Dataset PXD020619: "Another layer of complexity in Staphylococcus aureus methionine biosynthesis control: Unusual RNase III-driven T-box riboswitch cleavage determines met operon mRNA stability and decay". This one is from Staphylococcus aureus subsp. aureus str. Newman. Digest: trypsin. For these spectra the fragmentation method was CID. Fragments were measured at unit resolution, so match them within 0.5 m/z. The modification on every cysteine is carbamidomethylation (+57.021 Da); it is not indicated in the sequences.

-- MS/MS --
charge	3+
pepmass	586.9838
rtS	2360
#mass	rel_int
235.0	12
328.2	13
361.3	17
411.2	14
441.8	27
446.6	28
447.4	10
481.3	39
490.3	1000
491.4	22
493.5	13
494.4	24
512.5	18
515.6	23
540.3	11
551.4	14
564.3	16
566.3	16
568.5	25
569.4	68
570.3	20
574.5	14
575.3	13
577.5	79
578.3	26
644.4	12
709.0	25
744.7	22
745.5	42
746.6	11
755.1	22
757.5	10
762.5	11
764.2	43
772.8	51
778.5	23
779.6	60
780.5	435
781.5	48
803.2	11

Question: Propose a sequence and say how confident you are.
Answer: TIQSVK[Label:13C(6)15N(2)]DPHYNEALK[Label:13C(6)15N(2)]
Conf.: high
Alternative assignments: none found

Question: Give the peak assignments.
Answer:
mz,ion
441.8,y7++
490.3,y8++
709.0,y12++
745.5,y6+
746.6,y6+ 13C
772.8,y13++
780.5,b7+
781.5,b7+ 13C

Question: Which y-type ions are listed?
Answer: y6, y7, y8, y12 and y13.

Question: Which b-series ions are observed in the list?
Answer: b7.

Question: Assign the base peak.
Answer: The annotation at m/z 490.3 is y8++, which stands for the last 8 residues (PHYNEALK), charge 2+.